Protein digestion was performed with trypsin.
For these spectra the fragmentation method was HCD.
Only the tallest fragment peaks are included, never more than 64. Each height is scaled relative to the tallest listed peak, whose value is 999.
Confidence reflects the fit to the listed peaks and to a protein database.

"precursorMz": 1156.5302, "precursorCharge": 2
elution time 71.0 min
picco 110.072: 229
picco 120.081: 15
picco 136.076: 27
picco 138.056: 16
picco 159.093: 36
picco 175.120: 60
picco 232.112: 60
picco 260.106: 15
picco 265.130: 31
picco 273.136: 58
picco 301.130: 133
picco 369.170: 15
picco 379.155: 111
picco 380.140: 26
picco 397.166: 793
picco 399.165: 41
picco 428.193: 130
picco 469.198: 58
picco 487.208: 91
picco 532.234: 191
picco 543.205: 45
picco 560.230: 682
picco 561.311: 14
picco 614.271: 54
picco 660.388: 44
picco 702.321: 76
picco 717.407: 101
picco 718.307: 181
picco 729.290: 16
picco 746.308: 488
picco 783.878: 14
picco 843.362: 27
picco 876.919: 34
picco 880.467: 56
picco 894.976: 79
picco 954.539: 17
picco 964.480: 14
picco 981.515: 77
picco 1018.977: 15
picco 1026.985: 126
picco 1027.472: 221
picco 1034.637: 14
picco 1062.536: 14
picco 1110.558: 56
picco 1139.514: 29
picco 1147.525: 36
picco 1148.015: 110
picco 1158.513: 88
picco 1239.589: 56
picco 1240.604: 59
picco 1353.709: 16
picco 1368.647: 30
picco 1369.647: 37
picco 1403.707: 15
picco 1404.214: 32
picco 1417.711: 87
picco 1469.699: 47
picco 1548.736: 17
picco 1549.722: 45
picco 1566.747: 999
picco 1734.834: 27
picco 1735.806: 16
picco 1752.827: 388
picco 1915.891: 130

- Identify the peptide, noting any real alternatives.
  1. C[Carbamidomethyl]VHYWPTEEETYGPFQIR (prob. 99%)

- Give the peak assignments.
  {"immonium H": 110.072, "immonium F": 120.081, "immonium Y": 136.076, "immonium W": 159.093, "y1": 175.120, "a2": 232.112, "b2": 260.106, "HY-CO internal": 273.136, "HY internal": 301.130, "a3": 369.170, "b3-H2O": 379.155, "b3": 397.166, "HYW internal": 487.208, "a4": 532.234, "b4": 560.230, "y5": 660.388, "y6": 717.407, "b5": 746.308, "y13(2+)": 783.878, "b6": 843.362, "y14(2+)": 876.919, "y7": 880.467, "y8-NH3": 964.480, "y8": 981.515, "y16(2+)": 1026.985, "y9": 1110.558, "precursor-H2O(2+)": 1147.525, "precursor-NH3(2+)": 1148.015, "y10": 1239.589, "y11": 1368.647, "y11 13C": 1369.647, "y12": 1469.699, "y13-H2O": 1548.736, "y13-NH3": 1549.722, "y13": 1566.747, "y14-H2O": 1734.834, "y14-NH3": 1735.806, "y14": 1752.827, "y15": 1915.891}